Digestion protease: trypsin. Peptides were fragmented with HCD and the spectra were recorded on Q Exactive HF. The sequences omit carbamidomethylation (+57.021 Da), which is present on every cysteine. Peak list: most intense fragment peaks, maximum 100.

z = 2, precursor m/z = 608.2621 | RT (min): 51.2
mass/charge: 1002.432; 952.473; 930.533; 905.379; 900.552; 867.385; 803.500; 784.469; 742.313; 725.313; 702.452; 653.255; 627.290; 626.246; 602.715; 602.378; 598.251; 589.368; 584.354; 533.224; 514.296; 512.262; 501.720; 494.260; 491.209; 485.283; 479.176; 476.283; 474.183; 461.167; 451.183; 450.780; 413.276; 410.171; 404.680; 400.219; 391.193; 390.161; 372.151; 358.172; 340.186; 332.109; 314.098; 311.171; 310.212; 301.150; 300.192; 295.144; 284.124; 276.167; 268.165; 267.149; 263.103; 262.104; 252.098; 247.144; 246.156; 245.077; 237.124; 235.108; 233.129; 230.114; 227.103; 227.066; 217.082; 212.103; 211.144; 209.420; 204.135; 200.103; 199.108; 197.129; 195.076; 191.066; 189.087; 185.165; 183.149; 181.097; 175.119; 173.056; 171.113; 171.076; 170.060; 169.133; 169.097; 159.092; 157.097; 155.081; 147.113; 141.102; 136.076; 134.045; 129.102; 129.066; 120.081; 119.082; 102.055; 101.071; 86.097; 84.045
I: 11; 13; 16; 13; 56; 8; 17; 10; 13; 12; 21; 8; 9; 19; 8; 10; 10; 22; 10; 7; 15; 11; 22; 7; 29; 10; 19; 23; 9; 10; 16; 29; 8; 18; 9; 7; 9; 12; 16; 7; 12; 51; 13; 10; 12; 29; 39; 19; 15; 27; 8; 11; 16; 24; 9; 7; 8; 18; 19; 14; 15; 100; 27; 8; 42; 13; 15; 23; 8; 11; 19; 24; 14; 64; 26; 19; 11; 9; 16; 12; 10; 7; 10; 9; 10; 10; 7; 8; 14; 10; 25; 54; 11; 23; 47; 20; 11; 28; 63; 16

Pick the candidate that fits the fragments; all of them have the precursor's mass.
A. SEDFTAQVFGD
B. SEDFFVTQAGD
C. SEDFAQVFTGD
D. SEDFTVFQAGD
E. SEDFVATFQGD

(B)

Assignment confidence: 0.99
Ions assigned: y2 at 191.066; y1 at 134.045; b3 at 332.109; imm(F) at 120.081; b2 at 217.082; int TQA at 301.150; y5 at 491.209; imm(Q) at 101.071; a2 at 189.087; y3 at 262.104; b4 at 479.176; b5 at 626.246; int DFF at 410.171; a4 at 451.183; y4-18 at 372.151; imm(E-18) at 84.045; b3-18 at 314.098; b6 at 725.313; y4 at 390.161; y2-18 at 173.056; imm(E) at 102.055; a5 at 598.251; b4-18 at 461.167; y5-17 at 474.183; y8-17 at 867.385; int VTQA at 400.219; int TQAG at 358.172